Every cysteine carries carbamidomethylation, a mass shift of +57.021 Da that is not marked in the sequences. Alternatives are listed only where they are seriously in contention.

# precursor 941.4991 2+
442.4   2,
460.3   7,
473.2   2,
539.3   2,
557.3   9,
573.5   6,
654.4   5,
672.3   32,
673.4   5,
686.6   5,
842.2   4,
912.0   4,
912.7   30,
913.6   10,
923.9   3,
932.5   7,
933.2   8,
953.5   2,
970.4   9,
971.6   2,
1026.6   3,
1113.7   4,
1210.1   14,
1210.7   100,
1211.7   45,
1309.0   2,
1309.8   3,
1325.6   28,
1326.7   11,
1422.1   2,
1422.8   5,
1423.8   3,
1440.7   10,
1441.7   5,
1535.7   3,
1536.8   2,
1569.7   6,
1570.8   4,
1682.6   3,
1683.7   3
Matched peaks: y(4) = 460.3, y(6) +LI = 686.6, y(8) +PE = 912.7, y(9) +N = 1026.6, b(9) = 970.4, b(13) = 1422.8, y(4)-H2O = 442.4, b(9)-NH3 = 953.5, y(8) 13C = 913.6, b(9) 13C = 971.6, b(13) 13C = 1423.8
Top candidate: SKLEDDPANPELILTAR [very likely]
Elemental formula: C81H136N22O29; Monoisotopic mass: 1880.9844 Da; Cleavages seen: 4 of 16; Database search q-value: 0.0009; Precursor neutral mass: 1880.984 Da; Order not fixed by the main ion series: S1-A8, P10-E11, L14-R17

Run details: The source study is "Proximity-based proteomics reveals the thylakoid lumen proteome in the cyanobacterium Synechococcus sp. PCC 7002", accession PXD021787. Species in the dataset: Synechococcus sp. and Picosynechococcus sp. PCC 7002. Conditions of this sample: strain: PCC 7002; material: cells; medium: A+ medium, 37 °C, continuous light; treatment: biotin-phenol 2.5 mM 30 min then H2O2 10 mM 1 min (APEX2 labelling); extract: streptavidin enrichment of biotinylated proteins, on-bead trypsin digest. The peptides result from digestion with trypsin. Instrument | Q Exactive HF-X. Fragment m/z values are accurate only to about 0.5.